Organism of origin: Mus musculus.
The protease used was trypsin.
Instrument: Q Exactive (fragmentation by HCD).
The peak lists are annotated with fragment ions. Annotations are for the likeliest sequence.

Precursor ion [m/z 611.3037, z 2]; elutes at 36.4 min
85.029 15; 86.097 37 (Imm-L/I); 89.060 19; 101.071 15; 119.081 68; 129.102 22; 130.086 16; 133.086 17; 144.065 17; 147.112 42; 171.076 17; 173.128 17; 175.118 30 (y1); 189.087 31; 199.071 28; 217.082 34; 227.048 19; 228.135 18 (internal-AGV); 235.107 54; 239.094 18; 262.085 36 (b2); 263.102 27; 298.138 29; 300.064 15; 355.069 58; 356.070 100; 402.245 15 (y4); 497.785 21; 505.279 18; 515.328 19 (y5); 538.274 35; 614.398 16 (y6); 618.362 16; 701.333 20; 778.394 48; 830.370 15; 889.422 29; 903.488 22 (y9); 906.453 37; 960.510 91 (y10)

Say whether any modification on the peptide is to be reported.
Modified: yes (carbamidomethylation on C2).

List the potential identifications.
TC(+57.02)GSSDVLAGVR
Estimated confidence: probable, 90%
Next best: none
Probably co-isolated: DTVQC(+57.02)LC(+57.02)VVK (2+), giving y1 = 147.112; b2 = 217.082; y4 = 505.279; y5 = 618.362; y6 = 778.394; y7 = 906.453